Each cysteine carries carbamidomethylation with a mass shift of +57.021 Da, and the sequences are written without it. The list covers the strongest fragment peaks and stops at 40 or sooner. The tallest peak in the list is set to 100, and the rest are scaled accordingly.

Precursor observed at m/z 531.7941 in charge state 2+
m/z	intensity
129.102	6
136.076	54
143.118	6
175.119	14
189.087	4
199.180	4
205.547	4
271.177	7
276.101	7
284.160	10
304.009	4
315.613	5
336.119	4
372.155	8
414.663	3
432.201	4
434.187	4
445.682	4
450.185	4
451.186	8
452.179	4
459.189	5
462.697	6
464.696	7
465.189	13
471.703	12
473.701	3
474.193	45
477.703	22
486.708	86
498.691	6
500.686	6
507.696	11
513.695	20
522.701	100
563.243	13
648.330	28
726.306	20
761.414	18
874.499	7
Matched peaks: 175.119 is y1 | 189.087 is b2 | 284.160 is b3-H2O | 648.330 is y6 | 761.414 is y7 | 874.499 is y8
Best hit: STIIGESISR (very likely, 90%)
Formula: C44H79N13O17 | Calculated monoisotopic mass: 1061.5717 Da | Intensity explained: 14% | Bond coverage: 4 of 9 | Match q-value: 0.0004 | Precursor neutral mass: 1061.574 Da | Order taken from the database: S1-T2, G5-S9

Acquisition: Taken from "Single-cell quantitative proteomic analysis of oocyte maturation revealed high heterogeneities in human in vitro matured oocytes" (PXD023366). The material is from Homo sapiens. The sample: material: oocyte (single cell); time: germinal vesicle stage; treatment: none (immature). The protease used was trypsin. Fragmentation: HCD; instrument: Q Exactive HF.